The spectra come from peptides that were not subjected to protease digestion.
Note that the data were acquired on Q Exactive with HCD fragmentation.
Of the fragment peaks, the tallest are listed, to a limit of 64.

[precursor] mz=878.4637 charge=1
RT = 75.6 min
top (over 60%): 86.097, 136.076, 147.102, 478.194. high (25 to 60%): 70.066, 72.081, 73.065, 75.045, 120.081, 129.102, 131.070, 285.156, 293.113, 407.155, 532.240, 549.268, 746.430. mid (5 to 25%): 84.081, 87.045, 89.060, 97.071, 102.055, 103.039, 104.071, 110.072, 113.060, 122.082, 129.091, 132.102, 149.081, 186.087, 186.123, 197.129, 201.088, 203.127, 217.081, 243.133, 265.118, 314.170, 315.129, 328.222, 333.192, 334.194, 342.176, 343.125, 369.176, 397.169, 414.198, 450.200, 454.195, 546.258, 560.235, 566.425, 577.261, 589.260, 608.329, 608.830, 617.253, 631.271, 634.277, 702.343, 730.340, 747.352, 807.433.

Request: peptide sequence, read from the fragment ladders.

The precursor ion (m/z 878.4637, charge 1+) has a neutral mass of 877.456 Da.

The b series is read from the N-terminus and starts from a proton (1.007):
b2 293.113: +292.106 = tentatively E + Y, order unknown
b3 407.155: +114.042 = N
b4 478.194: +71.039 = A
b5 577.261: +99.067 = V
b6 634.277: +57.016 = G
MH+ minus water minus the last b ion: 226.18 = maybe L/I + L/I

Sequence with mass gaps: [292.106]NAVG[226.18].

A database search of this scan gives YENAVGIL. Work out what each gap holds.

292.106 = YE (calculated 292.106)
226.18 = IL (calculated 226.168)
Calculated mass 877.455 Da; observed 877.456 Da.

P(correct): 99%
Ions assigned:
* 72.081 = V immonium
* 86.097 = L/I immonium
* 102.055 = E immonium
* 132.102 = y1
* 136.076 = Y immonium
* 265.118 = a2
* 285.156 = int NAV
* 293.113 = b2
* 315.129 = int ENA
* 342.176 = int NAVG
* 407.155 = b3
* 414.198 = int ENAV
* 450.200 = a4
* 478.194 = b4
* 549.268 = a5
* 560.235 = b5-NH3
* 577.261 = b5
* 617.253 = b6-NH3
* 634.277 = b6
* 730.340 = b7-NH3